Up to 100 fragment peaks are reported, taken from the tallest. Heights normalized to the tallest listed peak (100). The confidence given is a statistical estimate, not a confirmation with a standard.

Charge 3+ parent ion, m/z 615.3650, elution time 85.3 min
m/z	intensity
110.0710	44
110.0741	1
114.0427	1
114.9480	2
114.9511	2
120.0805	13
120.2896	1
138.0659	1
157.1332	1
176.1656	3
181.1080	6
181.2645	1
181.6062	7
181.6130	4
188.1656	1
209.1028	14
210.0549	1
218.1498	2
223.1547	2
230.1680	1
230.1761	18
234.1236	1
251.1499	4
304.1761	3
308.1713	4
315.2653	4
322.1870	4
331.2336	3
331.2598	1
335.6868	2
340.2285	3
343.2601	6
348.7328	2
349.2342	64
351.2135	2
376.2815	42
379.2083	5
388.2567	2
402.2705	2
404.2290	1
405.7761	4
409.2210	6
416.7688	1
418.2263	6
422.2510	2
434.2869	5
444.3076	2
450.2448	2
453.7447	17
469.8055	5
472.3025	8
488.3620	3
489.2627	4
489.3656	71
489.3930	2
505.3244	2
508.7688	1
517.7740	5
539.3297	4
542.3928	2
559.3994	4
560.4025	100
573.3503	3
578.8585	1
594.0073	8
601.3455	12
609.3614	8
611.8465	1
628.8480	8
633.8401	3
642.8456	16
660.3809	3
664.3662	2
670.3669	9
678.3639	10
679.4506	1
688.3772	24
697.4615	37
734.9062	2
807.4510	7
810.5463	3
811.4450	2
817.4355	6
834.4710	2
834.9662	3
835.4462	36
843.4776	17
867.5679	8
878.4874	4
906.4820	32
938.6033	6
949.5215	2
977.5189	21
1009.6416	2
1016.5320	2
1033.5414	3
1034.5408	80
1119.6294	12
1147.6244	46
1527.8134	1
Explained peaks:
| m/z | ion |
|---|---|
| 110.0710 | Imm-H |
| 120.0805 | Imm-F |
| 181.1080 | int HA-28 |
| 209.1028 | int HA |
| 223.1547 | int LH-28 |
| 251.1499 | int LH |
| 308.1713 | int GLH |
| 315.2653 | a1 |
| 322.1870 | int LHA |
| 343.2601 | b1 |
| 349.2342 | y4^2 |
| 376.2815 | y1 |
| 379.2083 | int AGLH |
| 405.7761 | y5^2 |
| 434.2869 | y6^2 |
| 444.3076 | a2 |
| 469.8055 | y7^2 |
| 472.3025 | b2 |
| 489.3656 | y2 |
| 505.3244 | y8^2 |
| 542.3928 | y3-18 |
| 560.4025 | y3 |
| 573.3503 | a3 |
| 578.8585 | y9^2 |
| 601.3455 | b3 |
| 609.3614 | p-18^3 |
| 633.8401 | b10-18^2 |
| 642.8456 | b10^2 |
| 660.3809 | a4 |
| 670.3669 | b4-18 |
| 678.3639 | b11^2 |
| 679.4506 | y4-18 |
| 688.3772 | b4 |
| 697.4615 | y4 |
| 734.9062 | b12^2 |
| 807.4510 | a5 |
| 810.5463 | y5 |
| 817.4355 | b5-18 |
| 835.4462 | b5 |
| 867.5679 | y6 |
| 878.4874 | a6 |
| 906.4820 | b6 |
| 938.6033 | y7 |
| 949.5215 | a7 |
| 977.5189 | b7 |
| 1009.6416 | y8 |
| 1016.5320 | b8-18 |
| 1034.5408 | b8 |
| 1119.6294 | a9 |
| 1147.6244 | b9 |
Ranking: {"(tmt)-LEESFAAGLHALK(tmt)": "99%"}
Elemental formula: C79[13C]8H140N18[15N]2O23
Monoisotopic mass: 1843.0609 Da
Mass error: +6.6 ppm
Cleavages seen: 12 of 12
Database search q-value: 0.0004
Source protein: Phosphoserine aminotransferase (serC, Q8XEA7)
Observed mass: 1843.073 Da
Termini: one end was not made by the enzyme
Stretches of unproven order: none

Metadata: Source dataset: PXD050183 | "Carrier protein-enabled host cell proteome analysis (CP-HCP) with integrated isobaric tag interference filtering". The sample derives from Escherichia coli. Conditions of this sample: strain: DH5-alpha; material: cell lysate digest; medium: LB broth. Digested with trypsin. The peptide ions were fragmented by HCD; the mass spectrometer was Orbitrap Fusion.